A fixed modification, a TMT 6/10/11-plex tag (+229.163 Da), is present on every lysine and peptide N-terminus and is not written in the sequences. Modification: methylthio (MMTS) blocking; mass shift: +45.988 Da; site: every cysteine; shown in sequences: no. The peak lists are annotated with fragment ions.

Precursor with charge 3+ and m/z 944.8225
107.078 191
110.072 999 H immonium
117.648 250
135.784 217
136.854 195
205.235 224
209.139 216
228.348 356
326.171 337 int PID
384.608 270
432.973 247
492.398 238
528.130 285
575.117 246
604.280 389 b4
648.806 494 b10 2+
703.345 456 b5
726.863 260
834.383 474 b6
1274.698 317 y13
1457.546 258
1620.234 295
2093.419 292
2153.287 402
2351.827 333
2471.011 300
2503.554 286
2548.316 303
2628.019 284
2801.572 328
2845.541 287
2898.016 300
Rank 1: GCPAVMPIDHVYGTLGIVGATTTQR (prob. 0.60)
Observed mass: 2831.446 Da

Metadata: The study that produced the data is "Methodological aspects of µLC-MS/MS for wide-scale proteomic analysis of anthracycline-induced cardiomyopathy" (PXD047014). The sample under study is from Oryctolagus cuniculus. Sample conditions: strain: New Zealand White; material: left ventricular myocardium; tmt channels: daunorubicin-treated and saline control, 3 animals each. Protein cleavage by trypsin. Peptides were fragmented with HCD and the spectra were recorded on Q Exactive.